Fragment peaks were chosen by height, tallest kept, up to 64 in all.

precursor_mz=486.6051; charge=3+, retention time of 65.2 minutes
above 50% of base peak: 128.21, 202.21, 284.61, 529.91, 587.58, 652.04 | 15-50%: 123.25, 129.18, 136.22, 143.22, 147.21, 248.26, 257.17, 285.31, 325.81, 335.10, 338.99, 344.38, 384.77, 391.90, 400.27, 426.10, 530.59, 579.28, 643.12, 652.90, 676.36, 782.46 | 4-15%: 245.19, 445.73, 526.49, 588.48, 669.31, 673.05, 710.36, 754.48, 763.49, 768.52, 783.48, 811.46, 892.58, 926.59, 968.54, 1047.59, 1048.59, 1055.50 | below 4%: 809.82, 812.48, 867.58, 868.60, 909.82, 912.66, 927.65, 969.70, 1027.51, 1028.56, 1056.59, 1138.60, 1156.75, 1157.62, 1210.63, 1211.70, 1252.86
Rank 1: (ac)-LEDLRIPPAYTK
Match probability: 0.85
Chemical formula: C67H108N16O20 | Calculated mass: 1456.7926 Da | Mass error: +0.6 ppm | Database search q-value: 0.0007 | Neutral mass: 1456.793 Da
Fragment annotation: a1 at 128.21 | immonium Y at 136.22 | b2++ at 143.22 | y1 at 147.21 | y2 at 248.26 | a2 or b4++ at 257.17 | b2 at 285.31 | b5++ at 335.10 | y6++ at 338.99 | b6++ at 391.90 | b3 at 400.27 | y9++ at 529.91 | y5 at 579.28 | y10++ at 587.58 | y11-H2O++ at 643.12 | y11++ at 652.04 | b5 at 669.31 | y6 at 676.36 | b6 at 782.46 | b6 M+1 at 783.48 | b9 at 1047.59 | b9 M+1 at 1048.59 | y10-NH3 at 1156.75 | b10 at 1210.63 | b10 M+1 at 1211.70

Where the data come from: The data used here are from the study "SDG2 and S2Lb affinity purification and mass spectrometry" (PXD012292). organism=Arabidopsis thaliana. Conditions of this sample: material: seedlings; time: 10 days old. The protein sample was treated with trypsin for digestion. Run on Orbitrap Fusion. Expect fragment mass errors of up to 0.5 m/z.